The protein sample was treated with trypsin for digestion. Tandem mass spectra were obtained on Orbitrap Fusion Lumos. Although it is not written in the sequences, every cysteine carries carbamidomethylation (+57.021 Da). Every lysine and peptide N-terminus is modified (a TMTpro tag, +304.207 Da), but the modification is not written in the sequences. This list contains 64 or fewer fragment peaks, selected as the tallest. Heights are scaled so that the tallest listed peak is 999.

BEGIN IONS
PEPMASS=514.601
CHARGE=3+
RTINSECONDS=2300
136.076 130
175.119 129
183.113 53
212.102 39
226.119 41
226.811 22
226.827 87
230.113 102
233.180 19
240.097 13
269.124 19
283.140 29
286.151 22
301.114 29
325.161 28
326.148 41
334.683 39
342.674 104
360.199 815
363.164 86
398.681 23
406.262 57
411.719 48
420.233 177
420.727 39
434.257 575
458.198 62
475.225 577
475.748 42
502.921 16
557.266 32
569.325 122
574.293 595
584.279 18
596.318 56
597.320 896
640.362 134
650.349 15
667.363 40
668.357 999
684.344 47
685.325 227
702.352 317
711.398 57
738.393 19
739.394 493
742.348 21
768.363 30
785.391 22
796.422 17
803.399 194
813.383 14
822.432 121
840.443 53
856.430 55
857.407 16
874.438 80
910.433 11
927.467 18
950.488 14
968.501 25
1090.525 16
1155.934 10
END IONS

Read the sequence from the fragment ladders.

The precursor, m/z 514.601 with charge state 3+, has neutral mass 1540.781 Da.

y ions read from the C-terminal end; the starting point is water plus a proton (19.018):
y1 175.119: +156.101 = R
y3 360.199: +185.080 = possibly A + N, or G + Q
y4 475.225: +115.026 = D
y5 574.293: +99.068 = V
y6 702.352: +128.059 = Q
y7 803.399: +101.047 = T
y8 874.438: +71.039 = A
The gap from the last y ion to the whole peptide (MH+) is 667.35, which corresponds to a gap that this step does not resolve

b ions read from the N-terminal end; the starting point is a proton (1.007):
b1 434.257: +433.250 = E with the terminal +304.21
b2 597.320: +163.063 = Y
b3 668.357: +71.037 = A
b4 739.394: +71.037 = A
b5 840.443: +101.049 = T
b6 968.501: +128.058 = Q

Partial sequence: EYAATQVD{185.080}R.

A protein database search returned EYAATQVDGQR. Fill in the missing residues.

185.080 = GQ (calculated 185.080)
Calculated mass 1540.781 Da; observed 1540.781 Da.

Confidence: near certain
Annotated peaks:
- 175.119: y1
- 360.199: y3
- 475.225: y4
- 574.293: y5
- 702.352: y6
- 803.399: y7
- 874.438: y8
- 434.257: b1
- 597.320: b2
- 668.357: b3
- 739.394: b4
- 840.443: b5
- 968.501: b6
- 286.151: y2-NH3
- 458.198: y4-NH3
- 557.266: y5-NH3
- 684.344: y6-H2O
- 685.325: y6-NH3
- 342.674: y6-H2O^2
- 785.391: y7-H2O
- 856.430: y8-H2O
- 857.407: y8-NH3
- 927.467: y9-H2O
- 1090.525: y10-H2O
- 650.349: b3-H2O
- 822.432: b5-H2O
- 950.488: b6-H2O
- 406.262: a1
- 569.325: a2
- 640.362: a3
- 711.398: a4
- 212.102: internal-TQ-H2O
- 230.113: internal-TQ
- 301.114: internal-DGQ
- 136.076: immonium Y